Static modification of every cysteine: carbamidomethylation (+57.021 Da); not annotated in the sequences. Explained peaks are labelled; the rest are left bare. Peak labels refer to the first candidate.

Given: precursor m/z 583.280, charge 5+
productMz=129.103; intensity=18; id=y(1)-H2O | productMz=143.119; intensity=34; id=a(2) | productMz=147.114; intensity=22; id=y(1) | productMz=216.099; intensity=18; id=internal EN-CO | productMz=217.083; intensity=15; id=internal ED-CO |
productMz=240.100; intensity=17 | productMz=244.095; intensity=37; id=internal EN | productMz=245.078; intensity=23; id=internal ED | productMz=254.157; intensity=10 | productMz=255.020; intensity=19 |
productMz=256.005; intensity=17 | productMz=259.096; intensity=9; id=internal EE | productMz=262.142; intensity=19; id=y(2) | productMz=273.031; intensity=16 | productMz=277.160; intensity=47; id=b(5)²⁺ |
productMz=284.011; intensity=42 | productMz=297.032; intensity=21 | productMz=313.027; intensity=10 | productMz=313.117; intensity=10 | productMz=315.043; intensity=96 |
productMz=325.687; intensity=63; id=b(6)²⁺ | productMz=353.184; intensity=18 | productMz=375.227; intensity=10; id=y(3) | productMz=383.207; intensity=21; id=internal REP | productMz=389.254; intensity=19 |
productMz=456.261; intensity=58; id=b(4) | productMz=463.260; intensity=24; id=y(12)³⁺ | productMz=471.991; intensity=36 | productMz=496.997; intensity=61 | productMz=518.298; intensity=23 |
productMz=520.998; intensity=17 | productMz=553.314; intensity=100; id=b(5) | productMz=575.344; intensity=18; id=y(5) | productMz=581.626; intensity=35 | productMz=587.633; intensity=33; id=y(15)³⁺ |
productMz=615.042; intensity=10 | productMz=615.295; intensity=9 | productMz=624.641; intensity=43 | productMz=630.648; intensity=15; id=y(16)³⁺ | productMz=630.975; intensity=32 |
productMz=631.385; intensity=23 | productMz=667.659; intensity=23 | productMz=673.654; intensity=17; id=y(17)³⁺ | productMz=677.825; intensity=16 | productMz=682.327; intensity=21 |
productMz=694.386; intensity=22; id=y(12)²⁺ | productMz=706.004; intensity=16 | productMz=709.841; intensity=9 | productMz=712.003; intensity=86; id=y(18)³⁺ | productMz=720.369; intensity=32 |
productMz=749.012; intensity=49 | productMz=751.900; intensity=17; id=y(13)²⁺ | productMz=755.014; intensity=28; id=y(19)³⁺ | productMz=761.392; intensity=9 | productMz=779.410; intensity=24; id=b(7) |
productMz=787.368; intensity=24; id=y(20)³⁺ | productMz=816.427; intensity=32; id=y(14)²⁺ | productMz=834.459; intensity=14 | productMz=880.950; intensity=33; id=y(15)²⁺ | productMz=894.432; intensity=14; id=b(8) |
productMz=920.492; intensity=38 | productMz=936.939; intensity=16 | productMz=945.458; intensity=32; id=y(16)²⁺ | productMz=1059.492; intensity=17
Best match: AVREPPEDEEEEDGREKENVTVLDK, 90%
Modified residues: none; Formula: C120H194N34O50; Calculated monoisotopic mass: 2911.3683 Da; Matched intensity: 52%; Cleavages seen: 14 of 24; Protein: Condensin-2 complex subunit G2 (NCAPG2, Q86XI2); Location: 585-609; Taxon: Homo sapiens; Order not fixed by the main ion series: A1-E4, G14-V20, T21-V22

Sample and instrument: Biological source: Homo sapiens. The proteins were cleaved with trypsin. How were the ions fragmented? By HCD.